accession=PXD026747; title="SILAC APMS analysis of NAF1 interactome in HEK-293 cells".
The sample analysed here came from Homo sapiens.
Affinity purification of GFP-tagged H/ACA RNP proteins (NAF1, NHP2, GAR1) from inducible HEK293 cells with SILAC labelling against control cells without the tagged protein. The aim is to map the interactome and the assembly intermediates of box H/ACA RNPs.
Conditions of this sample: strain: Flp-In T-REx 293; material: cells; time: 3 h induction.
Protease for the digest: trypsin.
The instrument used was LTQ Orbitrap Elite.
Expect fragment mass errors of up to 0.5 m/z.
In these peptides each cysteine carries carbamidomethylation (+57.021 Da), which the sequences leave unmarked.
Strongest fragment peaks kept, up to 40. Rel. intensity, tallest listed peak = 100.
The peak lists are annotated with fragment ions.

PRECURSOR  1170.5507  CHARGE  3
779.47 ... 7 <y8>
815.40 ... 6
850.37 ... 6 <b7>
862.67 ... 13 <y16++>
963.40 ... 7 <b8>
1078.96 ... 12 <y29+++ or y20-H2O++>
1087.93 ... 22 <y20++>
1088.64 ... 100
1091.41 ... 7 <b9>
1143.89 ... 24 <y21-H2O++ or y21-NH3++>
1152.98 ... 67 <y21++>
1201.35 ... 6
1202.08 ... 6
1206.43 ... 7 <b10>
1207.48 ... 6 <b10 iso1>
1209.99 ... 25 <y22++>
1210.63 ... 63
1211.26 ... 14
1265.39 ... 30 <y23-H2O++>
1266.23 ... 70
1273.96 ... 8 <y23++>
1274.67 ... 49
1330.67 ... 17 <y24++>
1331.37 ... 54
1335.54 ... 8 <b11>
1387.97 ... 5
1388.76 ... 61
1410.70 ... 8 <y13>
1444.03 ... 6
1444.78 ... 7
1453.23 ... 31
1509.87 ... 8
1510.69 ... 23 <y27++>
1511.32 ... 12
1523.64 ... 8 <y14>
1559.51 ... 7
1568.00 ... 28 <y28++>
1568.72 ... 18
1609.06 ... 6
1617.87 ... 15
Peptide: FEVDDEDLQDEPLQITVLDHDTYSANDAIGK(+4)
Reliability: highly likely
PTMs: a SILAC label on K31
Calculated mass: 3508.6307 Da
Explained intensity: 38%
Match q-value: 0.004
Residues the ladder does not order: F1-V3, D5-D7, P12-I15, T16-V17, D19-Y23, S24-K31